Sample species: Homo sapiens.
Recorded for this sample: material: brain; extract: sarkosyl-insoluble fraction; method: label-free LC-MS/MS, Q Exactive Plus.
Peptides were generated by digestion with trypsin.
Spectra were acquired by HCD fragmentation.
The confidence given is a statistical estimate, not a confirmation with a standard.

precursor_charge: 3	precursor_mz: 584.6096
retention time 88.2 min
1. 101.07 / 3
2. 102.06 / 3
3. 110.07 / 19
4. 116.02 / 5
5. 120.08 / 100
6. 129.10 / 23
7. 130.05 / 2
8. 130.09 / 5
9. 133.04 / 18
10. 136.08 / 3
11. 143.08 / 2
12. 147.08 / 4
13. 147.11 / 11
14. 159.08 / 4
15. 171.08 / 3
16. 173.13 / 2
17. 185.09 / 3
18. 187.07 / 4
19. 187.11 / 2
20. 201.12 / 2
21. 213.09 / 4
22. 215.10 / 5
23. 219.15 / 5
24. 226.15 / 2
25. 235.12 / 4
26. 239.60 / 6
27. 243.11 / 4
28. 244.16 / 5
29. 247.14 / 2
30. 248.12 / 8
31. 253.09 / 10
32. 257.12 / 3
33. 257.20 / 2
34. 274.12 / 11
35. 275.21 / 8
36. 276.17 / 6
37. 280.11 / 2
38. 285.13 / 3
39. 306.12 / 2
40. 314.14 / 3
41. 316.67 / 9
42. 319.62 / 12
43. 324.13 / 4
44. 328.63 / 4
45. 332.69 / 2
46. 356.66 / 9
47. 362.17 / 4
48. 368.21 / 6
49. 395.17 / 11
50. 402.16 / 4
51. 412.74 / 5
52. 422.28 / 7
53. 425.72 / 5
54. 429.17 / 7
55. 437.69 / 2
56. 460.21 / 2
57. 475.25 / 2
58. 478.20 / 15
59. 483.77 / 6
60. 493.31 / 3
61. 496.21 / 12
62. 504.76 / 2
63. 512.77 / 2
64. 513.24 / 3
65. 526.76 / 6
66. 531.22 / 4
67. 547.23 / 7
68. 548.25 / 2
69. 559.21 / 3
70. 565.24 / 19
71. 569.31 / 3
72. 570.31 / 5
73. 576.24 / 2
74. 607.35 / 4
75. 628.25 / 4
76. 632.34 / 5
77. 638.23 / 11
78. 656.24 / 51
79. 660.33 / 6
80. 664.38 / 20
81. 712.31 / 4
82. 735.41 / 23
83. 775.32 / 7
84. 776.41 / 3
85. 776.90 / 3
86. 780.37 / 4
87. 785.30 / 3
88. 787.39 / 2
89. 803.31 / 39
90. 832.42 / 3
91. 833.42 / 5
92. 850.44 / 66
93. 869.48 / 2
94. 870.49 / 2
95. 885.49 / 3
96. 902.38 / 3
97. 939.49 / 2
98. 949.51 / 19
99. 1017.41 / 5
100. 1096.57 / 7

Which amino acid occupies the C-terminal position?
Lysine, i.e. K.

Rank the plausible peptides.
#1 HDAATC[+57.0215]FVDAGNAFKK	firm

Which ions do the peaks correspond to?
ion	m/z
y1	147.11
y2	275.21
y3	422.28
y4	493.31
y5	607.35
y6	664.38
y6²⁺	332.69
y7	735.41
y7²⁺	368.21
y8	850.44
y8²⁺	425.72
y9	949.51
y9²⁺	475.25
y10	1096.57
b2	253.09
b3	324.13
b4	395.17
b5	496.21
b6	656.24
b6²⁺	328.63
b7	803.31
b7²⁺	402.16
b8	902.38
b9	1017.41
y1-H2O	129.10
y1-NH3	130.09
y2-H2O	257.20
y8-H2O	832.42
y8-NH3	833.42
b3-H2O	306.12
b5-H2O	478.20
b5-H2O²⁺	239.60
b6-H2O	638.23
b6-H2O²⁺	319.62
b7-H2O	785.30
a6	628.25
a7	775.32
int AA	143.08
int DA-CO	159.08
int DA	187.07
int VD-CO	187.11
int VD	215.10
int FV-CO	219.15
int AGN	243.11
int FV	247.14
int FK	276.17
int AGNA	314.14
immonium H	110.07
immonium F	120.08
immonium C(cam)	133.04